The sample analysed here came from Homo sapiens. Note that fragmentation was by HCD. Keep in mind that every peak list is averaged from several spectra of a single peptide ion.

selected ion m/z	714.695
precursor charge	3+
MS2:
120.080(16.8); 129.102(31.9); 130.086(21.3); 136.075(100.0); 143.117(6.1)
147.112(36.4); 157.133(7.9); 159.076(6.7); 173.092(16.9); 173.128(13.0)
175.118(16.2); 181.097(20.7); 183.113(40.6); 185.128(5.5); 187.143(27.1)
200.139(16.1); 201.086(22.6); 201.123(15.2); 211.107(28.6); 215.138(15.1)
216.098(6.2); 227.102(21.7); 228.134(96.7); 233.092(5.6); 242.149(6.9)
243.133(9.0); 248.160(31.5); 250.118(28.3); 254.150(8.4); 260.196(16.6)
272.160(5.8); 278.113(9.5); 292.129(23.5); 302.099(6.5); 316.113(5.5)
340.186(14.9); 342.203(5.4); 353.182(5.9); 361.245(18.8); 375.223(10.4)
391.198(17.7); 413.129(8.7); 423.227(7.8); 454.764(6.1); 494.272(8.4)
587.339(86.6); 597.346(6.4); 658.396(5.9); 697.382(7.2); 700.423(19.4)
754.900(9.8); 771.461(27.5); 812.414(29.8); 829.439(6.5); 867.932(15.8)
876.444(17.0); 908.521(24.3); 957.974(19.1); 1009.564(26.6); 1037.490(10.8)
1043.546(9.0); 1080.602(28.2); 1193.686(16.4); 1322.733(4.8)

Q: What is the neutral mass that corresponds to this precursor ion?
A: The value is 2141.063 Da, the product of (m/z − 1.00728) and 3.

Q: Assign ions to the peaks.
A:
y1 +K 147.112
y2 +T 248.160
y3 +L 361.245
y5 +PE 587.339
y6 +L 700.423
y7 +A 771.461
y8 +H 908.521
y8 2+ 454.764
y9 +T 1009.564
y10 +A 1080.602
y11 +L 1193.686
y11 2+ 597.346
y12 +E 1322.733
y13 2+ +A 697.382
y14 2+ +D 754.900
y15 2+ +D 812.414
y16 2+ +Q 876.444
y17 2+ +Y 957.974
b2 +IN 228.134
b3 +Y 391.198
y1-H2O 129.102
y1-NH3 130.086
y6-NH3 2+ 342.203
y16-NH3 2+ 867.932
b2-NH3 211.107
a2 200.139
internal-LA-CO 157.133
internal-AT 173.092
internal-LA 185.128
internal-LT-CO 187.143
internal-AE 201.086
internal-LT 215.138
internal-PE 227.102
internal-EL 243.133
internal-NY-CO 250.118
internal-NY 278.113
internal-YQ 292.129
internal-DDA 302.099
internal-DAE 316.113
internal-LPE 340.186
Imm-Y 136.075

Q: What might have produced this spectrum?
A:
  INYQDDAELATHALPELTK (firm)

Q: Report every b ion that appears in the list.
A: b2 and b3.

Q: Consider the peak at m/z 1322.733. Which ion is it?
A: m/z 1322.733 is identified as y12, representing the last 12 residues (ELATHALPELTK), charge 1+.

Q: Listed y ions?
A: y1, y2, y3, y5, y6, y7, y8, y9, y10, y11, y12, y13, y14, y15, y16 and y17.

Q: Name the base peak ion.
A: m/z 136.075 is due to Imm-Y, that is, the immonium ion of tyrosine.